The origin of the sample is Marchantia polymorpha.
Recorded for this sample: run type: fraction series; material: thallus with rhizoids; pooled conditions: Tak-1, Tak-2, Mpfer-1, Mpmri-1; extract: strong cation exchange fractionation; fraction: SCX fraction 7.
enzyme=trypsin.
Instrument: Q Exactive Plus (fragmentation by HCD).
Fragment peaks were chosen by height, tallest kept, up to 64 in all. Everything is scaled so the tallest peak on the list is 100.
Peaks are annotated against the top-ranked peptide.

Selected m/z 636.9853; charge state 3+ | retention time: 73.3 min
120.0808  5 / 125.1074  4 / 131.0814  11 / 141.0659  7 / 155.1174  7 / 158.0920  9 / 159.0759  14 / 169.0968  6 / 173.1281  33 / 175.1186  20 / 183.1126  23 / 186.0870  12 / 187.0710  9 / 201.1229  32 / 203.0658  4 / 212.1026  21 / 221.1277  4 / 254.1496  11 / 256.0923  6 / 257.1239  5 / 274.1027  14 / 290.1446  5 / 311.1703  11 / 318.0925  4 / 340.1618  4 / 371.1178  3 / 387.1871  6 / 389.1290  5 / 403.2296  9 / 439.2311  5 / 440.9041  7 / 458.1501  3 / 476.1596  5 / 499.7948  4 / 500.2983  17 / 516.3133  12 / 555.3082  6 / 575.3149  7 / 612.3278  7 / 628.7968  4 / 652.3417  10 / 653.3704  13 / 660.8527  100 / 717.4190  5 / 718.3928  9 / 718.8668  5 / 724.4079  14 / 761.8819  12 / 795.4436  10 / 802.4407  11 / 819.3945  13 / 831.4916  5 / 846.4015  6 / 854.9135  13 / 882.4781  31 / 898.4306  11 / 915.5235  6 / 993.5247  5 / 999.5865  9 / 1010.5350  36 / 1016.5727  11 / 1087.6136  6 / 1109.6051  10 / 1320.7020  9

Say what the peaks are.
175.1186 y1
290.1446 y2
403.2296 y3
516.3133 y4
653.3704 y5
724.4079 y6
795.4436 y7
882.4781 y8
1010.5350 y9
1109.6051 y10
555.3082 y10 2+
612.3278 y11 2+
1320.7020 y12
660.8527 y12 2+
761.8819 y14 2+
819.3945 y15 2+
854.9135 y16 2+
898.4306 y17 2+
201.1229 b2
387.1871 b4
158.0920 y1-NH3
652.3417 y12-NH3 2+
846.4015 y16-NH3 2+
183.1126 b2-H2O
254.1496 b3-H2O
173.1281 a2
131.0814 internal SA-CO
141.0659 internal SA-H2O
159.0759 internal SA
187.0710 internal AD
203.0658 internal DS
212.1026 internal PN
256.0923 internal SAD-H2O
274.1027 internal SAD
311.1703 internal PNV
318.0925 internal DSD
389.1290 internal ADSD
439.2311 internal PNVQ

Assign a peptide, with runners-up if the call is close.
1. LSADSDPNVQSAAHLLDR - firm, 99%

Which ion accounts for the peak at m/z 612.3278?
For m/z 612.3278, the assignment is y11 2+: the last 11 residues (NVQSAAHLLDR), charge 2+.

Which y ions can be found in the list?
y1, y2, y3, y4, y5, y6, y7, y8, y9, y10, y11, y12, y14, y15, y16 and y17.